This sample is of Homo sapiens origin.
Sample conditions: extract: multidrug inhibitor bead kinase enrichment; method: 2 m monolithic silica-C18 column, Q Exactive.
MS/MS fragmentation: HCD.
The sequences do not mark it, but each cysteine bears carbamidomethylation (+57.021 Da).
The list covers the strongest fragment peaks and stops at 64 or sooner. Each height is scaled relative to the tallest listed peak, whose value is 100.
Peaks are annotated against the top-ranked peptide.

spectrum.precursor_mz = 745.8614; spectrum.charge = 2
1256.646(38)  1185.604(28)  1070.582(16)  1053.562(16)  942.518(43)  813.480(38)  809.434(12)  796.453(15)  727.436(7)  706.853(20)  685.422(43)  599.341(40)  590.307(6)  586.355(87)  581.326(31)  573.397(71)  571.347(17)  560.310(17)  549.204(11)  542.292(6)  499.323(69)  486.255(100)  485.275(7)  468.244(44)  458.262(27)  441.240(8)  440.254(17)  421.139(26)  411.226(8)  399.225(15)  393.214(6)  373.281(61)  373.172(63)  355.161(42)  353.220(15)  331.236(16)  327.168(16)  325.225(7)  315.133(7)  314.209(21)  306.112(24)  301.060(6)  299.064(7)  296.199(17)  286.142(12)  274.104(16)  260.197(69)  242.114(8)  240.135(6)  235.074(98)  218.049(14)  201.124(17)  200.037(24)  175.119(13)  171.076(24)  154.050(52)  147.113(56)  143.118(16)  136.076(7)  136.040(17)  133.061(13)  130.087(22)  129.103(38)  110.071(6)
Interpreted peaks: y1-H2O at 129.10, y1-NH3 at 130.09, y1 at 147.11, b2-CH4SO at 171.08, b2 at 235.07, PAA internal at 240.14, b3-CH4SO at 242.11, y2 at 260.20, b3 at 306.11, y3-NH3 at 314.21, SPAA internal at 327.17, y3 at 331.24, PAAI internal at 353.22, b4 at 421.14, y5 at 499.32, y6 at 586.36, y7 at 685.42, y8-NH3 at 796.45, y8 at 813.48, y9 at 942.52, y10-NH3 at 1053.56, y10 at 1070.58, y11 at 1185.60, y12 at 1256.65
Putative peptide: SM[+15.9949]ADQEQVSPAAIK [99%]
Precursor error: -0.0 ppm; Protein: Pyrroline-5-carboxylate reductase 1, mitochondrial (PYCR1, P32322); Observed mass: 1489.708 Da; Order taken from the database: S1-M2, P10-A11